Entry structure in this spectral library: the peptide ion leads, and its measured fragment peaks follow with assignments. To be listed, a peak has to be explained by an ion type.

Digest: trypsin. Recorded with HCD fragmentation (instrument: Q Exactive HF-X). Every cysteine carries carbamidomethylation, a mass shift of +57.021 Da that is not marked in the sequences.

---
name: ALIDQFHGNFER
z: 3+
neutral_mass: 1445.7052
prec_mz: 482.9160
mzs: [120.083,157.136,622.302,575.266,631.808,759.362,175.123,185.131,380.186,509.239,101.073,357.181,906.434,304.166,110.073,453.722,508.745,102.057]
intensities: [100,81,32,31,28,27,25,22,17,16,12,12,11,11,10,8,7,7]
ann: ["Imm-F","a2","y5","y9²⁺","y10²⁺","y6","y1","b2","y6²⁺","y8-NH3²⁺","Imm-Q","int(IDQ)","y7","y2","Imm-H","y7²⁺","y8-H2O²⁺","Imm-E"]
Probability: 0.99

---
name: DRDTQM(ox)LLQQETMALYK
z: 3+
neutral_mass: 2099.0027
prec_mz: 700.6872
mzs: [382.161,763.315,616.277,983.504,1111.562,438.705,1094.537,855.437,310.181,726.396,101.073,147.115,494.305,129.104,966.479,136.078,547.279,495.246,423.268,308.642,1117.545,625.346,373.651,1224.641,1093.548]
intensities: [100,70,43,37,37,36,35,31,30,27,25,25,20,19,18,17,17,16,14,14,13,12,12,11,9]
ann: ["b6²⁺","b6","b5","y8","y9","b7²⁺","y9-NH3","y7","y2","y6","Imm-Q","y1","y4","y1-H2O","y8-NH3","Imm-Y","y9-H2O²⁺","b8²⁺","y3","b5²⁺","b9","y5","b6-NH3²⁺","y10","y9-H2O"]
Probability: 0.99

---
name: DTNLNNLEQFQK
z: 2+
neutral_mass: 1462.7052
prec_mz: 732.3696
mzs: [1020.525,331.130,679.351,313.119,422.246,906.480,147.115,550.306,217.085,129.104,199.074,792.438,189.090,1133.610,275.176,444.215,1003.499,120.083,258.148,130.088,257.165,342.181,416.220,661.343,655.273,889.449]
intensities: [100,79,56,54,53,50,45,41,36,36,36,36,29,26,23,23,23,22,22,19,15,14,12,11,10,10]
ann: ["y8","b3","y5","b3-H2O","y3","y7","y1","y4","b2","y1-H2O","b2-H2O","y6","a2","y9","y2","b4","y8-NH3","Imm-F","y2-NH3","y1-NH3","y2-H2O","int(NLN)","a4","y5-H2O","b6-NH3","y7-NH3"]
Probability: 0.99

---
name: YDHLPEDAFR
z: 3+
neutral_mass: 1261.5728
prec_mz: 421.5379
mzs: [136.078,508.259,416.163,393.230,253.097,322.192,529.248,366.182,734.358,175.122,110.073,619.292,637.303,120.083,398.151,367.682,501.254,102.057,305.165,251.154,227.106,716.348,223.159,358.677,491.231,158.095,342.135,199.111,225.102,847.445,159.079,626.299,511.237,313.655,541.262,376.203,187.074,755.342,717.337,378.177]
intensities: [100,81,71,67,56,38,35,34,34,30,29,27,23,19,14,13,12,12,11,10,9,9,8,8,8,7,7,7,6,6,5,4,4,4,4,3,3,3,3,3]
ann: ["Imm-Y","y4","b3","y3","int(DH)","y2","b4","int(DHL)","y6","y1","Imm-H","y5-H2O","y5","Imm-F","b3-H2O","y6²⁺","a4","Imm-E","y2-NH3","int(HL)","int(PE)","y6-H2O","int(HL-CO)","y6-H2O²⁺","y4-NH3","y1-NH3","int(PED)","int(PE-CO)","int(DH-CO)","y7","int(DA-CO)","b5","b4-H2O","b5²⁺","y9-H2O²⁺","y3-NH3","int(DA)","b6","y6-NH3","b6²⁺"]
Probability: 0.99

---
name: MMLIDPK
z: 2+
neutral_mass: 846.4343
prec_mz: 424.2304
mzs: [244.169,235.097,104.055,263.092,585.369,147.115,129.104,716.412,226.158,342.207,376.178,130.089,359.196,473.247]
intensities: [100,31,25,24,21,18,17,15,13,8,8,7,5,4]
ann: ["y2","a2","Imm-M","b2","y5","y1","y1-H2O","y6","y2-H2O","int(LID)","b3","y1-NH3","y3","int(MLID)"]
Probability: 0.99

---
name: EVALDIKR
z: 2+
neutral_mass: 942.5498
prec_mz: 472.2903
mzs: [715.456,201.126,531.333,463.284,644.418,358.232,175.122,229.122,416.304,300.160,322.713,211.111,303.218,282.149,157.136,407.767,102.057,185.131,266.170,510.264,395.234,514.308,242.190,513.323]
intensities: [100,99,76,72,42,42,34,33,33,22,18,16,14,13,11,8,7,6,6,5,4,3,3,3]
ann: ["y6","a2","y4","prec-H2O²⁺","y5","y6²⁺","y1","b2","y3","b3","y5²⁺","b2-H2O","y2","b3-H2O","int(AL-CO)","y7²⁺","a1","int(AL)","y4²⁺","b5-H2O","b4-H2O","y4-NH3","int(IK)","y4-H2O"]
Probability: 0.99